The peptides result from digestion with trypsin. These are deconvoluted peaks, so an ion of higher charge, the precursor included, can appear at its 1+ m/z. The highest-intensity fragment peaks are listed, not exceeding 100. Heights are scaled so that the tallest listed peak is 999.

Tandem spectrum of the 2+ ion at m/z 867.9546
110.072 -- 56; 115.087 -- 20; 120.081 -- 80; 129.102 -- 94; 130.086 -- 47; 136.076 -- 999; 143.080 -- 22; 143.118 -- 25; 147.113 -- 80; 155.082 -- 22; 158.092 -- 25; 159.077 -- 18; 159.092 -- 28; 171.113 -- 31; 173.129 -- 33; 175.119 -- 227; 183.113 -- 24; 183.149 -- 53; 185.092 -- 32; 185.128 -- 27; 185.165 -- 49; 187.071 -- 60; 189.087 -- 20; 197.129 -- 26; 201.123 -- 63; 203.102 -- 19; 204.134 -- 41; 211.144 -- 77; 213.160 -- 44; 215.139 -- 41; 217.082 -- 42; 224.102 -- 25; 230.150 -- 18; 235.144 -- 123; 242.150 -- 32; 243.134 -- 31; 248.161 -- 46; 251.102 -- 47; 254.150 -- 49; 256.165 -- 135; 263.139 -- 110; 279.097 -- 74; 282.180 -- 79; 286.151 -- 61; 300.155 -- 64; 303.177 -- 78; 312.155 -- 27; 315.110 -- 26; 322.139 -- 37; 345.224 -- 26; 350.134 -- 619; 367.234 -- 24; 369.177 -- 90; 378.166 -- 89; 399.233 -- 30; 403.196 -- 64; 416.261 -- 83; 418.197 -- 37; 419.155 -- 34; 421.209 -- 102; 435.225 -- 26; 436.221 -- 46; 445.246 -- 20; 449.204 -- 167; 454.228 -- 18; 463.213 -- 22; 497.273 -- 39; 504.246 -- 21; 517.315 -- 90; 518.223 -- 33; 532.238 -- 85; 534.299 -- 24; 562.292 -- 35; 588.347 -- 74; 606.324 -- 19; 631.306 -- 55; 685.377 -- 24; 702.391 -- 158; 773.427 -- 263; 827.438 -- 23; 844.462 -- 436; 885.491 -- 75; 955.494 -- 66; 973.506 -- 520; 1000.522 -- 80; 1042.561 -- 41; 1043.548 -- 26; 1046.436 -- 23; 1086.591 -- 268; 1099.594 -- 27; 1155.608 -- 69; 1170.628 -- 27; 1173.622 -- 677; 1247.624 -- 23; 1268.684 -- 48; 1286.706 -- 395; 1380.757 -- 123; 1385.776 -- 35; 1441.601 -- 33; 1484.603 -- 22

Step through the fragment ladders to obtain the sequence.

In neutral form, the 2+ precursor at m/z 867.9546 has a mass of 1733.895 Da.

y series, C-terminal end first, starting from the mass of water plus a proton (19.018):
y1 175.119: +156.101 = R
y2 303.177: +128.058 = Q
y3 416.261: +113.084 = L/I
y5 588.347: +172.086 = tentatively A + T, order unknown
y6 702.391: +114.044 = N
y7 773.427: +71.036 = A
y8 844.462: +71.035 = A
y9 973.506: +129.044 = E
y10 1086.591: +113.085 = L/I
y11 1173.622: +87.031 = S
y12 1286.706: +113.084 = L/I
y13 1385.776: +99.070 = V
Whole peptide (MH+) minus the last y ion: 349.13 = tentatively W + Y, order unknown

From the N-terminus, the b series, with one proton (1.007) as its origin:
b ion 187.071: +186.064 = tentatively W, or A + D, or E + G, order unknown
b ion 350.134: +163.063 = Y
b ion 449.204: +99.070 = V
b ion 562.292: +113.088 = L/I

Sequence with mass gaps: <186.064>YVLSLEAAN<172.086>LQR. L = Leu or Ile.

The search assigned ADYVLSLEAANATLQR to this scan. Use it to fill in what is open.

- AD: calculated 186.064, observed 186.064
- AT: calculated 172.085, observed 172.086
The whole peptide comes to 1733.895 Da, against 1733.895 measured.

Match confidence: 99%
Ion assignments: 115.087 internal AA-CO; 136.076 imm Y; 143.080 internal AA; 158.092 y1-NH3; 159.077 a2; 173.129 internal LS-CO; 175.119 y1; 183.113 internal LS-H2O; 185.165 internal VL-CO; 187.071 b2; 197.129 internal TL-H2O; 201.123 internal LS; 213.160 internal VL; 215.139 internal TL; 235.144 internal YV-CO; 242.150 internal LQ; 243.134 internal LE; 251.102 internal DY-CO; 263.139 internal YV; 279.097 internal DY; 286.151 y2-NH3; 303.177 y2; 322.139 a3; 350.134 b3; 378.166 internal DYV; 399.233 y3-NH3; 416.261 y3; 421.209 a4; 449.204 b4; 562.292 b5; 588.347 y5; 631.306 b6-H2O; 702.391 y6; 773.427 y7; 827.438 y8-NH3; 844.462 y8; 955.494 y9-H2O; 973.506 y9; 1086.591 y10; 1155.608 y11-H2O; 1173.622 y11; 1286.706 y12; 1385.776 y13